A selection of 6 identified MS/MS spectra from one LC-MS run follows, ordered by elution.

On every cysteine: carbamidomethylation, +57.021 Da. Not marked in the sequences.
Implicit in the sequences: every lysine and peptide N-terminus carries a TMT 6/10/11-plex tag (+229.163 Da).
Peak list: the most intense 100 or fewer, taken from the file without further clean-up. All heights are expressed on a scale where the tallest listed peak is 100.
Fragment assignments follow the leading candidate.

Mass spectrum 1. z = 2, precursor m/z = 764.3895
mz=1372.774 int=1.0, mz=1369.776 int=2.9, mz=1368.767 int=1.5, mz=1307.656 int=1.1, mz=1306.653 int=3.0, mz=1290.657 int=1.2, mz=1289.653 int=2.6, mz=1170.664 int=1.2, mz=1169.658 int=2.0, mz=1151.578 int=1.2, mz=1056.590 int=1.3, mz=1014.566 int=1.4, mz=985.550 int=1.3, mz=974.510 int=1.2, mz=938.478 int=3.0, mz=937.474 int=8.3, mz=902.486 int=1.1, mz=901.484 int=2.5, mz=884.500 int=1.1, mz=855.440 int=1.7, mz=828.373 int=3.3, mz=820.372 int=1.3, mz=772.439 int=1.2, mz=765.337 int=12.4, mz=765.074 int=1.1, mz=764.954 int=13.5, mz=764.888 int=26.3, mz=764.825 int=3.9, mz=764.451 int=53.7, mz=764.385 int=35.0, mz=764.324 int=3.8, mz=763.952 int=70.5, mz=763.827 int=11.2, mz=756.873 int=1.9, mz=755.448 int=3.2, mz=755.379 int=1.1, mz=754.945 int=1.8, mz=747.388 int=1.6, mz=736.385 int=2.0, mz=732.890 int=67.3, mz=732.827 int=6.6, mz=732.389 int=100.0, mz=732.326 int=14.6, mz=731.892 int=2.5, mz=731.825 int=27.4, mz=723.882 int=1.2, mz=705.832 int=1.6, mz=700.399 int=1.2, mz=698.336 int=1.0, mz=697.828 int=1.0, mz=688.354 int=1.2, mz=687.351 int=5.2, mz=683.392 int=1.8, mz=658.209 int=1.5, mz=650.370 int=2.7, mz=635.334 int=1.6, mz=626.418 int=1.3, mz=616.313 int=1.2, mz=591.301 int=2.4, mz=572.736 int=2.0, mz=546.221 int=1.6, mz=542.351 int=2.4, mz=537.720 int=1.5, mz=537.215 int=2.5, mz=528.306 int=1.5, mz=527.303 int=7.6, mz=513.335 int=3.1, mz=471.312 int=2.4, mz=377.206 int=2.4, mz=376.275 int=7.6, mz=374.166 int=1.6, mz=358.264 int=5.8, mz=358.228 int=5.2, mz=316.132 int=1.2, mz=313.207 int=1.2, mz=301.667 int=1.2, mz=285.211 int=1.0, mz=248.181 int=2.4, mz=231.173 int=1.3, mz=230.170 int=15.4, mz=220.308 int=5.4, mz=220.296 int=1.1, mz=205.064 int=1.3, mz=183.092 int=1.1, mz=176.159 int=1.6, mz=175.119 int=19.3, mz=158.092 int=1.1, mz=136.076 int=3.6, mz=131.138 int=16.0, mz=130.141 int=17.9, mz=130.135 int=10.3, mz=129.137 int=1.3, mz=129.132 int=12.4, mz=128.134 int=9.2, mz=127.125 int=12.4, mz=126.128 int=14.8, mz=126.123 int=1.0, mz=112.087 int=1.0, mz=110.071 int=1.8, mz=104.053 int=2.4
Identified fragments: y1 at 175.119, y8 at 937.474, y10 at 1151.578, b1 at 377.206, b3 at 591.301, b5 at 747.388, y1-NH3 at 158.092, y3-NH3 at 374.166, b3-CH4SO at 527.303, b5-CH4SO at 683.392, b7-CH4SO at 974.510, b10-CH4SO at 1289.653, parent-CH4SO^2+ at 732.389, parent-H2O^2+ at 755.379, parent^2+ at 764.385, imm(M) at 104.053, imm(R-NH3) at 112.087, imm(Y) at 136.076, tag ion at 230.170, reporter ion at 126.123, reporter ion at 126.128, reporter ion at 127.125, reporter ion at 128.134, reporter ion at 129.132, reporter ion at 129.137, reporter ion at 130.135, reporter ion at 130.141, reporter ion at 131.138, tag ion M+1 at 231.173, b3-CH4SO M+1 at 528.306, parent-CH4SO^2+ M+1 at 732.890, parent^2+ M+1 at 764.888, y8 M+1 at 938.478, b10-CH4SO M+1 at 1290.657
First choice: M(ox)VDGVYQVTDR, high, 90%
Molecular formula: C62[13C]4H107N16[15N]O22S | Explained intensity: 55% | Neutral mass: 1526.764 Da | Order not shown by the fragments: V2-D3, G4-V5, Y6-D10

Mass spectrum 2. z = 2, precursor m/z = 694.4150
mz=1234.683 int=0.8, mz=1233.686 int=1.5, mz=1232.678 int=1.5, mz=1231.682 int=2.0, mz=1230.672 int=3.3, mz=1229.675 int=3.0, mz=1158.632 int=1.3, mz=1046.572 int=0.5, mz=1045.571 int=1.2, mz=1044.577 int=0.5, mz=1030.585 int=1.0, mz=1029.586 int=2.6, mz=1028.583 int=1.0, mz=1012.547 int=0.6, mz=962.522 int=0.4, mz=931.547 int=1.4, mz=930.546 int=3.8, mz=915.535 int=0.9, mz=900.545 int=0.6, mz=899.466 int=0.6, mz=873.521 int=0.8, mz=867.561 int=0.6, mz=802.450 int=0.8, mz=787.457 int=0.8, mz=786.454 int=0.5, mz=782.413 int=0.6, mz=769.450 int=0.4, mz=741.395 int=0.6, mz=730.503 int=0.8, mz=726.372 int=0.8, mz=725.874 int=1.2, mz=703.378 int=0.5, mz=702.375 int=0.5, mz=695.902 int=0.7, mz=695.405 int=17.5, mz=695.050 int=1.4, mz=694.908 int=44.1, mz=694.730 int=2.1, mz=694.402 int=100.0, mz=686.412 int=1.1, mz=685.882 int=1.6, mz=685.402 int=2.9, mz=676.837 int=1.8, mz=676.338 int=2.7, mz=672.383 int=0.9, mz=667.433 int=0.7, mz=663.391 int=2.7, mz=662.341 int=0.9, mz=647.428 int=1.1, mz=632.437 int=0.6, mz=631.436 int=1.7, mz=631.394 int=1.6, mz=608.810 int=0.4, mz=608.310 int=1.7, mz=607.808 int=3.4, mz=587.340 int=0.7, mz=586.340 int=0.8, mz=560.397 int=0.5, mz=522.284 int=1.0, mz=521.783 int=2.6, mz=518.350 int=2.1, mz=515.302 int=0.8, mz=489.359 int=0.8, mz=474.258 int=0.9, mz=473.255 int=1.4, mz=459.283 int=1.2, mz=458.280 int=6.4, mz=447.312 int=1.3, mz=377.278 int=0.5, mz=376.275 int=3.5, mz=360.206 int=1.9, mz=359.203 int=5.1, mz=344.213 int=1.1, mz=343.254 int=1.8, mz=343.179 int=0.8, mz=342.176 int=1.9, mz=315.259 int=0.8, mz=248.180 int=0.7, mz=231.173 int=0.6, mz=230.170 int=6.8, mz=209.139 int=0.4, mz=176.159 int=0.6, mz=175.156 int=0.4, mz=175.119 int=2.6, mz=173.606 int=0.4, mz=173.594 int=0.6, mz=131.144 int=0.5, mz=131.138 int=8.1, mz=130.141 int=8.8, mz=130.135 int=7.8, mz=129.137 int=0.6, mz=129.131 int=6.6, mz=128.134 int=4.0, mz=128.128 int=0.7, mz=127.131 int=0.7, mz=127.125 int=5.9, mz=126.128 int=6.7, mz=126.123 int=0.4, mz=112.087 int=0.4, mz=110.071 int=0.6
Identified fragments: y1 at 376.275, y2 at 489.359, y3 at 560.397, y4 at 647.428, y6 at 873.521, y7 at 930.546, y8 at 1045.571, b1 at 343.254, b2 at 458.280, b3 at 515.302, b5 at 741.395, b7 at 899.466, b8 at 1012.547, a1 at 315.259, parent-H2O^2+ at 685.402, tag ion at 230.170, reporter ion at 126.123, reporter ion at 126.128, reporter ion at 127.125, reporter ion at 127.131, reporter ion at 128.128, reporter ion at 128.134, reporter ion at 129.131, reporter ion at 129.137, reporter ion at 130.135, reporter ion at 130.141, reporter ion at 131.138, reporter ion at 131.144, tag ion M+1 at 231.173, y1 M+1 at 377.278, b2 M+1 at 459.283, y7 M+1 at 931.547, y8 M+1 at 1046.572
First choice: LDGPESAIK, very high, 99%
Molecular formula: C56[13C]8H108N12[15N]2O19 | Explained intensity: 27% | Neutral mass: 1386.815 Da | Order not shown by the fragments: P4-E5
Likely also present: NELVTLEPSR, 2+, precursor 693.89. Ions: y1 at 175.119, y3 at 359.203, b2 at 473.255, b3 at 586.340, y6 at 702.375, b5 at 786.454, b7 at 1028.583

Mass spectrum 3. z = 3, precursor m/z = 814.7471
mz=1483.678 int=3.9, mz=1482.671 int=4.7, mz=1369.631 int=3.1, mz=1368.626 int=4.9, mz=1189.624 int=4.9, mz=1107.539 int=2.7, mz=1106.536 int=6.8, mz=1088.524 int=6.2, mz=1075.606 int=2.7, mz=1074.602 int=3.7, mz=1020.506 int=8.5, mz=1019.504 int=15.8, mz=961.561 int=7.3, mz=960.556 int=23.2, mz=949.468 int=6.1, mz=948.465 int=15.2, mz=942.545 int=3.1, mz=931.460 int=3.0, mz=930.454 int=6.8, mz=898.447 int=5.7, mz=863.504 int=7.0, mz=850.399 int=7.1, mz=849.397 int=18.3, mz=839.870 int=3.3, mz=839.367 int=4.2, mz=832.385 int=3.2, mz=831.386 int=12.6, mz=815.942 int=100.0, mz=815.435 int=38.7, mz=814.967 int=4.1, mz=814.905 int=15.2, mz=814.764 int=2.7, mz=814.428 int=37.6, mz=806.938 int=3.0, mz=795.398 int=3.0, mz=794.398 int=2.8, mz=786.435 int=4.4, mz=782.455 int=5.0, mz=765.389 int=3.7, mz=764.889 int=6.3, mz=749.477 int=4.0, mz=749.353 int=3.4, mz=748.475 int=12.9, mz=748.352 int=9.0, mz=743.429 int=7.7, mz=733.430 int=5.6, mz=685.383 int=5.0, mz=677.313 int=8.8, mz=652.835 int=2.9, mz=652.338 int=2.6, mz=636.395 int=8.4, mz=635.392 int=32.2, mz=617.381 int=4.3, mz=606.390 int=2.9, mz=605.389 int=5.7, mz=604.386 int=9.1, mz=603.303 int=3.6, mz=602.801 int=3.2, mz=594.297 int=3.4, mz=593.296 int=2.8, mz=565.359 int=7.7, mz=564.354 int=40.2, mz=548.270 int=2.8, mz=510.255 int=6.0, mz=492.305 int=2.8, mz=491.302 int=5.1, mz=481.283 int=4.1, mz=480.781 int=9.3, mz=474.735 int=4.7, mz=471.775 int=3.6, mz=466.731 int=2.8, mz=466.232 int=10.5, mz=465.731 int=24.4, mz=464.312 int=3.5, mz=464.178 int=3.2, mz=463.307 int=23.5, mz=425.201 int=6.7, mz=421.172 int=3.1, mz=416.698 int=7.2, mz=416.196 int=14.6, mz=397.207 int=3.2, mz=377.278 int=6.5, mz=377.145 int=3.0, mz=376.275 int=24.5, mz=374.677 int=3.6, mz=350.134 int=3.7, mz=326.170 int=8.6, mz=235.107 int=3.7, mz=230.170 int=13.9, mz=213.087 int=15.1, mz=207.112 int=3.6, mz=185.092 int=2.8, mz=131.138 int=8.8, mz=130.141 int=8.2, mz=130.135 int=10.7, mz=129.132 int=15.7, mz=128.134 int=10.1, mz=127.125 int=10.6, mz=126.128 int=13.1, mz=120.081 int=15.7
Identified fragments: y1 at 376.275, y2 at 463.307, y3 at 564.354, y4 at 635.392, y5 at 748.475, y6 at 863.504, y7 at 960.556, y7^2+ at 480.781, y8 at 1074.602, y9 at 1189.624, b3 at 548.270, b4 at 677.313, b5 at 748.352, b6 at 849.397, b7 at 948.465, b8 at 1019.504, b9 at 1106.536, b11 at 1368.626, b12 at 1482.671, y4-H2O at 617.381, y7-H2O at 942.545, y7-H2O^2+ at 471.775, b6-H2O at 831.386, b7-H2O at 930.454, b9-H2O at 1088.524, internal-PD-CO at 185.092, internal-SF-CO at 207.112, internal-PD at 213.087, internal-SF at 235.107, internal-PDL at 326.170, internal-SFD at 350.134, internal-FDN at 377.145, internal-PDLA at 397.207, internal-ASFD at 421.172, internal-SFDN at 464.178, imm(F) at 120.081, tag ion at 230.170, reporter ion at 126.128, reporter ion at 127.125, reporter ion at 128.134, reporter ion at 129.132, reporter ion at 130.135, reporter ion at 130.141, reporter ion at 131.138, y1 M+1 at 377.278, y2 M+1 at 464.312, y7^2+ M+1 at 481.283, y3 M+1 at 565.359, y4 M+1 at 636.395, b5 M+1 at 749.353, y5 M+1 at 749.477, b6-H2O M+1 at 832.385, b6 M+1 at 850.399, b7-H2O M+1 at 931.460, b7 M+1 at 949.468, y7 M+1 at 961.561, b8 M+1 at 1020.506, y8 M+1 at 1075.606, b9 M+1 at 1107.539, b11 M+1 at 1369.631, b12 M+1 at 1483.678
First choice: SCAEATVASFDNPDLATSK, very high, 99%
Molecular formula: C98[13C]8H170N24[15N]2O37S | Explained intensity: 59% | Neutral mass: 2441.219 Da | Order not shown by the fragments: S1-A3

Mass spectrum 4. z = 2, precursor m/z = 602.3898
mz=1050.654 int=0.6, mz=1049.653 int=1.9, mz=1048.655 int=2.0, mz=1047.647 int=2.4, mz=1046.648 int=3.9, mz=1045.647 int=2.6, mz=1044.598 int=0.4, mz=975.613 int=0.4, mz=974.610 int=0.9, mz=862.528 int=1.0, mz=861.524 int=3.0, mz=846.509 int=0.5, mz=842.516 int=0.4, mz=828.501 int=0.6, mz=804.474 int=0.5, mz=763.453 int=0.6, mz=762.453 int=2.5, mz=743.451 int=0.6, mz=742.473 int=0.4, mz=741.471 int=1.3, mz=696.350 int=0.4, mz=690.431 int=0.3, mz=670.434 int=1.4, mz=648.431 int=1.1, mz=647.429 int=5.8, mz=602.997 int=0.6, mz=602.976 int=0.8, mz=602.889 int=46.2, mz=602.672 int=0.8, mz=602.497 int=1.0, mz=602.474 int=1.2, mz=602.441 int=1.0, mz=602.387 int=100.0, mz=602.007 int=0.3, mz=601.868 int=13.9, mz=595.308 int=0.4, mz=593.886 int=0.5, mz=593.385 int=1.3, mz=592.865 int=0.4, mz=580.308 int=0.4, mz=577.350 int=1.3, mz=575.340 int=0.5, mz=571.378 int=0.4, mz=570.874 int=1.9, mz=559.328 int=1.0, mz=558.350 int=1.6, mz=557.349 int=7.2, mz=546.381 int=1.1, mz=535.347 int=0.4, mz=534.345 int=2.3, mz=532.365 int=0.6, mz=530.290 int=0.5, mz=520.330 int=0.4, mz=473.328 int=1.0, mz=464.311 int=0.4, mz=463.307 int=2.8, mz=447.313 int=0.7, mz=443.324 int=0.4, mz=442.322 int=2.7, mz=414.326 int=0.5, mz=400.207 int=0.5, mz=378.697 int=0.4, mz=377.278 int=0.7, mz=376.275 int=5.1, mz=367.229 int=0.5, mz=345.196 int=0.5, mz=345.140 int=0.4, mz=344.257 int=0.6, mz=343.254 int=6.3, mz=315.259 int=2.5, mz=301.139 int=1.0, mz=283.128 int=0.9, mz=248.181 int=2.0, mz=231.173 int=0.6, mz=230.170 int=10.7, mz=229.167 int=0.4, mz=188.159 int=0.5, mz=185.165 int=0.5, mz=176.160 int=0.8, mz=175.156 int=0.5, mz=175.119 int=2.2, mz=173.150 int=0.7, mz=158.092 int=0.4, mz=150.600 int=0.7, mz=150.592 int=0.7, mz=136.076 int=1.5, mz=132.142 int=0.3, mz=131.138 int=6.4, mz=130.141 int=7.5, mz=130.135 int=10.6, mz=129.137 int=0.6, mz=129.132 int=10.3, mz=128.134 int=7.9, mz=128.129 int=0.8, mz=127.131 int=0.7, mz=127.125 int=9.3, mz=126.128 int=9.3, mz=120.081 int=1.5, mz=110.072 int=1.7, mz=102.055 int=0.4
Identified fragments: y1 at 376.275, y2 at 463.307, y3 at 534.345, y4 at 647.429, y5 at 762.453, y6 at 861.524, b1 at 343.254, b2 at 442.322, b3 at 557.349, b4 at 670.434, b5 at 741.471, b6 at 828.501, a1 at 315.259, a2 at 414.326, parent-H2O^2+ at 593.385, parent^2+ at 602.387, tag ion at 230.170, reporter ion at 126.128, reporter ion at 127.125, reporter ion at 127.131, reporter ion at 128.129, reporter ion at 128.134, reporter ion at 129.132, reporter ion at 129.137, reporter ion at 130.135, reporter ion at 130.141, reporter ion at 131.138, reporter ion M+1 at 132.142, tag ion M+1 at 231.173, b1 M+1 at 344.257, y1 M+1 at 377.278, b2 M+1 at 443.324, y2 M+1 at 464.311, y3 M+1 at 535.347, b3 M+1 at 558.350, parent-H2O^2+ M+1 at 593.886, y4 M+1 at 648.431, b5 M+1 at 742.473, y5 M+1 at 763.453, y6 M+1 at 862.528
First choice: LVDLASK, very high, 99%
Molecular formula: C49[13C]8H100N10[15N]2O15 | Explained intensity: 67% | Neutral mass: 1202.765 Da | Order not shown by the fragments: none

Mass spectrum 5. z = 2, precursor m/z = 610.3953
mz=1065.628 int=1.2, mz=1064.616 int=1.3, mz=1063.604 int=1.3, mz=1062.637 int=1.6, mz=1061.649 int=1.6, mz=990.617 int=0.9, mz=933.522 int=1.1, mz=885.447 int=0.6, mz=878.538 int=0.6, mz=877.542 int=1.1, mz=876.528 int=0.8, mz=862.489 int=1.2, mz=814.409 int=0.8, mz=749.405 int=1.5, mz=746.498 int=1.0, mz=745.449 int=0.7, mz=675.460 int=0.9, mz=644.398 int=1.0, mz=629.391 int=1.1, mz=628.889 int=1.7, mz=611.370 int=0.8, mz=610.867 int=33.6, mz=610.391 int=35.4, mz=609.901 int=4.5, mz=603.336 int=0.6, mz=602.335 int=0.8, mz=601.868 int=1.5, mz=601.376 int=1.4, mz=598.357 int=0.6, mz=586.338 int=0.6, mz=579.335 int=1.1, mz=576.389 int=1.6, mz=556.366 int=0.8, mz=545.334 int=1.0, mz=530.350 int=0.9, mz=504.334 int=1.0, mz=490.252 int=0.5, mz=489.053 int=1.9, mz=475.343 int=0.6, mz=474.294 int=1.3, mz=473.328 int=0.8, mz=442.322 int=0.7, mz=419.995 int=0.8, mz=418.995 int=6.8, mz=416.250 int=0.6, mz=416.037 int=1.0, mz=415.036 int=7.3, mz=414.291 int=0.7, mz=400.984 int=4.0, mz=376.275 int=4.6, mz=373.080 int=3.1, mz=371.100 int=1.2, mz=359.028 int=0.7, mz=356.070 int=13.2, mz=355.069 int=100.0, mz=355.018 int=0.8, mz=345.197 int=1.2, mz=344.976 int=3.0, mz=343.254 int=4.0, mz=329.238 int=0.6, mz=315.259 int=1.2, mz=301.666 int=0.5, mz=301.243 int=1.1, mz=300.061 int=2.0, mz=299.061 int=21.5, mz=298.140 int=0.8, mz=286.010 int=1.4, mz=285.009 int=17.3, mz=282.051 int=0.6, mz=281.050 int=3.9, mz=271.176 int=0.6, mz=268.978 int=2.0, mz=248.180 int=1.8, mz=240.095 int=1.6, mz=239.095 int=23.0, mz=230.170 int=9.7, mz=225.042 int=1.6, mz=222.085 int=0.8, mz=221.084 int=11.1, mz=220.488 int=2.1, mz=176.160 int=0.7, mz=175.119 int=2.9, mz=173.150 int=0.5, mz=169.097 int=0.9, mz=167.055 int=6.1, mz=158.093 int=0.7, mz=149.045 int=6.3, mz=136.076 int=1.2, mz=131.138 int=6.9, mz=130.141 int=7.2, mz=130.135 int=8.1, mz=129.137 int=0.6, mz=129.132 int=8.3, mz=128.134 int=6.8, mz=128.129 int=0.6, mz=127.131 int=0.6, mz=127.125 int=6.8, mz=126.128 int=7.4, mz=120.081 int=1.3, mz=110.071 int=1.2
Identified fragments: y1 at 376.275, y2 at 475.343, y3 at 576.389, y4 at 675.460, y5 at 746.498, y6 at 877.542, b1 at 343.254, b2 at 474.294, b3 at 545.334, b4 at 644.398, b5 at 745.449, a1 at 315.259, parent^2+ at 610.391, tag ion at 230.170, reporter ion at 126.128, reporter ion at 127.125, reporter ion at 127.131, reporter ion at 128.129, reporter ion at 128.134, reporter ion at 129.132, reporter ion at 129.137, reporter ion at 130.135, reporter ion at 130.141, reporter ion at 131.138, y6 M+1 at 878.538
First choice: LMAVTVK, high, 90%
Molecular formula: C50[13C]8H104N10[15N]2O13S | Explained intensity: 26% | Neutral mass: 1218.776 Da | Order not shown by the fragments: none
Likely also present: DQLYLALR, 2+, precursor 610.86. Ions: y1 at 175.119, b3 at 586.338, b4 at 749.405, b5 at 862.489, y7 at 876.528, b6 at 933.522

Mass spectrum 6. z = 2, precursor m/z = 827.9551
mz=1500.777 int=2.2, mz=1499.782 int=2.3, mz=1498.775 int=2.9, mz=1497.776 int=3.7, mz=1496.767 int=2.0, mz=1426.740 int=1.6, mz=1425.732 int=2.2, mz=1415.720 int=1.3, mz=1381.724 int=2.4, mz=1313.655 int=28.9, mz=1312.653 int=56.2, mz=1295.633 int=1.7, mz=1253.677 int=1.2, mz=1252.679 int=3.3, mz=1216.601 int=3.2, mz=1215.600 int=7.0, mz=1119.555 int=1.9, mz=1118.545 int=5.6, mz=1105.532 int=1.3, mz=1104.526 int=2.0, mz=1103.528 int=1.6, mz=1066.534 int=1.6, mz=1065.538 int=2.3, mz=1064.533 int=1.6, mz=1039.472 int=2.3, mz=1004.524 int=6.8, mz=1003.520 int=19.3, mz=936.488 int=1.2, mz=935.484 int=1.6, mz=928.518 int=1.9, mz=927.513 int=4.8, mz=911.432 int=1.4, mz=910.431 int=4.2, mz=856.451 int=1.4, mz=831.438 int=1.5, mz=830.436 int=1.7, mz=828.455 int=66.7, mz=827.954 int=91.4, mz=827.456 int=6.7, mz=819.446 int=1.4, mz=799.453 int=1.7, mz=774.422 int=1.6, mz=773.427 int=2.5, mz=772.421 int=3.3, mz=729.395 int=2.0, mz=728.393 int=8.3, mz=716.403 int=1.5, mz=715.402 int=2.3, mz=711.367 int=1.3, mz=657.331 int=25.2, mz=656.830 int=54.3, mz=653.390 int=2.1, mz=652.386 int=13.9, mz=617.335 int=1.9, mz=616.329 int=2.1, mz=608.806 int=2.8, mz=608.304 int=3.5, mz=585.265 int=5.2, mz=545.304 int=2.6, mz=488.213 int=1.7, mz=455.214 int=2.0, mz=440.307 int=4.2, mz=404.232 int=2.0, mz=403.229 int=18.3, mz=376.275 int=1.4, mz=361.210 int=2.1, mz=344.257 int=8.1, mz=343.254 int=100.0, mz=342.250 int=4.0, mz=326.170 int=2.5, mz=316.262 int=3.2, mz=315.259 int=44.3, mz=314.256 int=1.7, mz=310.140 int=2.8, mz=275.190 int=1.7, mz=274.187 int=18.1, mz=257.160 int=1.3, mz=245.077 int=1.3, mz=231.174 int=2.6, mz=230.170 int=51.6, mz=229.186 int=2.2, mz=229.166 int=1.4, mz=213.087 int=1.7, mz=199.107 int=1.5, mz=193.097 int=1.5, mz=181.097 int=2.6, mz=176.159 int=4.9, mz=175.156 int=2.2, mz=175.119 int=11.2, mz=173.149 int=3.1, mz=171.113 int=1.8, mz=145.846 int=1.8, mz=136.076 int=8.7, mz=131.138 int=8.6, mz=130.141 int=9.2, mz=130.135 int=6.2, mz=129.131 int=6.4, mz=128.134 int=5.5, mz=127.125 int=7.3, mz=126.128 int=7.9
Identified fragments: y1 at 175.119, y2 at 274.187, y3 at 403.229, y6 at 728.393, y7 at 856.451, y8 at 1003.520, y9 at 1118.545, y10 at 1215.600, y10^2+ at 608.304, y11 at 1312.653, y11^2+ at 656.830, b1 at 343.254, b2 at 440.307, b4 at 652.386, b5 at 799.453, b6 at 927.513, b9 at 1252.679, b10 at 1381.724, y2-NH3 at 257.160, y6-NH3 at 711.367, y11-NH3 at 1295.633, a1 at 315.259, parent-NH3^2+ at 819.446, parent^2+ at 827.954, internal-PD at 213.087, internal-DE at 245.077, internal-PPD at 310.140, internal-PLD at 326.170, internal-PLDE at 455.214, internal-PDFQ at 488.213, internal-PPDFQ at 585.265, tag ion at 230.170, reporter ion at 126.128, reporter ion at 127.125, reporter ion at 128.134, reporter ion at 129.131, reporter ion at 130.135, reporter ion at 130.141, reporter ion at 131.138, tag ion M+1 at 231.174, y2 M+1 at 275.190, a1 M+1 at 316.262, b1 M+1 at 344.257, y3 M+1 at 404.232, y10^2+ M+1 at 608.806, b4 M+1 at 653.390, y11^2+ M+1 at 657.331, y6 M+1 at 729.395, parent^2+ M+1 at 828.455, b6 M+1 at 928.518, y8 M+1 at 1004.524, y9 M+1 at 1119.555, y10 M+1 at 1216.601, b9 M+1 at 1253.677, y11 M+1 at 1313.655
First choice: LPPDFQPLDEVR, very high, 99%
Molecular formula: C73[13C]4H120N17[15N]O22 | Explained intensity: 88% | Neutral mass: 1653.896 Da | Order not shown by the fragments: P7-D9

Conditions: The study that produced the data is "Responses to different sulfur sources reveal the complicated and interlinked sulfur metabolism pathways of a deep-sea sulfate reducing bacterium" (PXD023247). Derived from Oceanidesulfovibrio marinus. Recorded for this sample: run type: fraction series; strain: CS1; material: cells. Proteins were cut into peptides with trypsin. The fragmentation method was HCD, and the measurements were made on Q Exactive Plus.